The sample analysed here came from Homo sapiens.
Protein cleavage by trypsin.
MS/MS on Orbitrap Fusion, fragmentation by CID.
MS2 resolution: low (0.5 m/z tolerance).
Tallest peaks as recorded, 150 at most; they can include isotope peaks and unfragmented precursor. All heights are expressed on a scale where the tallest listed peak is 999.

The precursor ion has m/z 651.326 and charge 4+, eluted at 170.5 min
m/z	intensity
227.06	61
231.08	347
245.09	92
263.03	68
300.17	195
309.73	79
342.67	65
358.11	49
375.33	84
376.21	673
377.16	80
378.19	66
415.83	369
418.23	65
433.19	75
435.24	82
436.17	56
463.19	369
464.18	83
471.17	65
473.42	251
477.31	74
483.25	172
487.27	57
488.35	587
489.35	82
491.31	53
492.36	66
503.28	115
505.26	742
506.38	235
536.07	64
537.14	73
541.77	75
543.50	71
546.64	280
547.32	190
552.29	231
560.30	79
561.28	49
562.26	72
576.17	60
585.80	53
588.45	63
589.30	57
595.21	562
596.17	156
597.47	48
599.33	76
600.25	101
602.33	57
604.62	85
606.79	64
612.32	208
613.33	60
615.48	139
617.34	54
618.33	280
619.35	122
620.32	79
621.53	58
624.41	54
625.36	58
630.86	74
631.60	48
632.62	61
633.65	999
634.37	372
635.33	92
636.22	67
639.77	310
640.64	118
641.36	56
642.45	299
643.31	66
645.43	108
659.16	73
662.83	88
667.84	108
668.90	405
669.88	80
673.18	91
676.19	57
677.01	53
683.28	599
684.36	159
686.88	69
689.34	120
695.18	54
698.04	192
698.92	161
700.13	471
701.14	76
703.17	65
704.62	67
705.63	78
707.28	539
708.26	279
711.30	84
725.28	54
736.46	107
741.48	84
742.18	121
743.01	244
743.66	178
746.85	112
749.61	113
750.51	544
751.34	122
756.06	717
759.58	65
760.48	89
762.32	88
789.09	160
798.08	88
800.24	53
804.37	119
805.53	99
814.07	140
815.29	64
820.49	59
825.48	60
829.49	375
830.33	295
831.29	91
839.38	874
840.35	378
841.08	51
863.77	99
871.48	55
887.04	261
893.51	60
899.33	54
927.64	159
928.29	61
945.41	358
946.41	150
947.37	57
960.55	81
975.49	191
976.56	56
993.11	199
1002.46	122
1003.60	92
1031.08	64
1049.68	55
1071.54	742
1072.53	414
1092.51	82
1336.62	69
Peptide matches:
1) [TMT6plex]-GPVEAFDFDEYQPEMLEK[TMT6plex] (secure)
Mods: a TMT 6/10/11-plex tag on the N-terminus and a TMT 6/10/11-plex tag on K18
Calculated mass: 2601.2715 Da
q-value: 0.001
Termini: one end was not made by the enzyme
Explained peaks: 376.21: y1, 505.26: y2, 618.33: y3, 375.33: y4^2+, 975.49: y6, 488.35: y6^2+, 552.29: y7^2+, 756.06: y10^2+, 829.49: y11^2+, 887.04: y12^2+, 960.55: y13^2+, 483.25: b3, 612.32: b4, 683.28: b5, 415.83: b6^2+, 945.41: b7, 1092.51: b8, 1336.62: b10, 668.90: b10^2+, 750.51: b11^2+, 927.64: b14^2+, 993.11: b15^2+, 487.27: y2-18, 595.21: b9-18^2+, 741.48: b11-18^2+, 377.16: y1 isotope, 506.38: y2 isotope, 613.33: b4 isotope, 619.35: y3 isotope, 684.36: b5 isotope, 946.41: b7 isotope, 976.56: y6 isotope